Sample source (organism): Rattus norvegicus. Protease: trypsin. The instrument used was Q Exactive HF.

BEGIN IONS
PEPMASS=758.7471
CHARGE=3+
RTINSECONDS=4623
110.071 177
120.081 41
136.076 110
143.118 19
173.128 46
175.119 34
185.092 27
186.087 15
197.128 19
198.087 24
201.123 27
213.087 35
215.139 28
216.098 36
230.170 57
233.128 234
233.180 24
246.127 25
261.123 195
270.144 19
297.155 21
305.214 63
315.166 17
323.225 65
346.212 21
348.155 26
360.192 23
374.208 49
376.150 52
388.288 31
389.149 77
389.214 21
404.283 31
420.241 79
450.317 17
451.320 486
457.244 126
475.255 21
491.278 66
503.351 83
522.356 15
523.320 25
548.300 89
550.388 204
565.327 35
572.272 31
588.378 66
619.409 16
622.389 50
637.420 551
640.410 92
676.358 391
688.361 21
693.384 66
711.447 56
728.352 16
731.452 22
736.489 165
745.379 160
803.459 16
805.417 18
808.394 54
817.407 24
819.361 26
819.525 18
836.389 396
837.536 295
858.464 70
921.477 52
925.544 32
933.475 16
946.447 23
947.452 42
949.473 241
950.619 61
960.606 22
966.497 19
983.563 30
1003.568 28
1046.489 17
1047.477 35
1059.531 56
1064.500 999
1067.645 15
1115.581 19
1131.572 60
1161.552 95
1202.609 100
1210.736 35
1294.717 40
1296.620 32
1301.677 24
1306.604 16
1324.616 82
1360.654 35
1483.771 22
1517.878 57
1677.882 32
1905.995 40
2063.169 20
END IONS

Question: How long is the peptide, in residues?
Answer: 15 amino acid residues.

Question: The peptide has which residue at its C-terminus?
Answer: Lysine [K].

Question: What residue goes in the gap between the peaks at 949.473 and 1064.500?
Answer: The difference is 115.027, which corresponds to aspartate (D), residue mass 115.027.

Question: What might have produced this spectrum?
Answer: {"[TMTpro]-DAGQC[Carbamidomethyl]IDPYITVSVK[TMTpro]": "high"}

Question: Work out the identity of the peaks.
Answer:
  136.076 immonium Y
  173.128 int TV-CO
  185.092 int DP-CO
  186.087 int GQ
  197.128 int IT-H2O
  201.123 int TV
  213.087 int DP
  215.139 int IT
  233.128 int PY-CO
  261.123 int PY
  305.214 intact tag
  374.208 int PYI
  376.150 int DPY
  389.149 int C[Carbamidomethyl]ID
  420.241 b1
  451.320 y1
  475.255 int PYIT
  491.278 b2
  548.300 b3
  550.388 y2
  619.409 y3-H2O
  637.420 y3
  676.358 b4
  736.489 y4
  808.394 a5
  819.361 b5-NH3
  819.525 y5-H2O
  836.389 b5
  837.536 y5
  921.477 a6
  949.473 b6
  950.619 y6
  1046.489 b7-H2O
  1047.477 b7-NH3
  1064.500 b7
  1161.552 b8
  1210.736 y8
  1296.620 a9
  1306.604 b9-H2O
  1324.616 b9

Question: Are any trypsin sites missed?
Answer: No missed sites.